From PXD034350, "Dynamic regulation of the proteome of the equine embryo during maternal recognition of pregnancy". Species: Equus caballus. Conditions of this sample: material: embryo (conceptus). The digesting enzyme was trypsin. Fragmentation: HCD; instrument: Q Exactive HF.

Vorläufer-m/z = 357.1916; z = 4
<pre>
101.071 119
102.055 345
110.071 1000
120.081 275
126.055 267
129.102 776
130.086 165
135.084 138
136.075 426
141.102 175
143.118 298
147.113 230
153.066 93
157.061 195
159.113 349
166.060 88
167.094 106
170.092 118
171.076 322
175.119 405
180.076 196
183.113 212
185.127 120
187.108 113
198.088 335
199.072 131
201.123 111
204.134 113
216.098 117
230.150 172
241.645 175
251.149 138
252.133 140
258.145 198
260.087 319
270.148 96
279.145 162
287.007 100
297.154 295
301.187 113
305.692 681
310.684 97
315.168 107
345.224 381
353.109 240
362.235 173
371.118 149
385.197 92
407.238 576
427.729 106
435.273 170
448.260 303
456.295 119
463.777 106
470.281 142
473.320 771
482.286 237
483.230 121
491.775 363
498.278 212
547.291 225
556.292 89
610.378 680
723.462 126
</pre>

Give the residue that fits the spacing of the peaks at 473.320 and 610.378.
For a gap of 137.058, the match is histidine (H), with residue mass 137.059.

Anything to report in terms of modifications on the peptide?
Yes. Present: carbamidomethylation on D6.

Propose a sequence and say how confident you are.
QSVESD[+57.0215]IHGLRK
Match probability: 90%

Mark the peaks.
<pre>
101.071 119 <a1+>
102.055 345 <imm(E)>
110.071 1000 <imm(H)>
120.081 275 <?>
126.055 267 <?>
129.102 776 <y1-H2O+>
130.086 165 <y1-NH3+>
135.084 138 <?>
136.075 426 <?>
141.102 175 <?>
143.118 298 <?>
147.113 230 <y1+>
153.066 93 <?>
157.061 195 <?>
159.113 349 <?>
166.060 88 <?>
167.094 106 <?>
170.092 118 <?>
171.076 322 <?>
175.119 405 <?>
180.076 196 <?>
183.113 212 <?>
185.127 120 <?>
187.108 113 <?>
198.088 335 <b2-H2O+>
199.072 131 <b2-NH3+>
201.123 111 <?>
204.134 113 <?>
216.098 117 <b2+>
230.150 172 <?>
241.645 175 <?>
251.149 138 <?>
252.133 140 <?>
258.145 198 <?>
260.087 319 <?>
270.148 96 <?>
279.145 162 <?>
287.007 100 <?>
297.154 295 <b3-H2O+>
301.187 113 <?>
305.692 681 <y5++>
310.684 97 <?>
315.168 107 <b3+>
345.224 381 <?>
353.109 240 <?>
362.235 173 <y6++>
371.118 149 <?>
385.197 92 <?>
407.238 576 <?>
427.729 106 <?>
435.273 170 <?>
448.260 303 <y7++>
456.295 119 <y4-NH3+>
463.777 106 <?>
470.281 142 <?>
473.320 771 <y4+>
482.286 237 <?>
483.230 121 <?>
491.775 363 <y8++>
498.278 212 <?>
547.291 225 <y9-H2O++>
556.292 89 <y9++>
610.378 680 <y5+>
723.462 126 <y6+>
</pre>

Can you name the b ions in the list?
b2 and b3.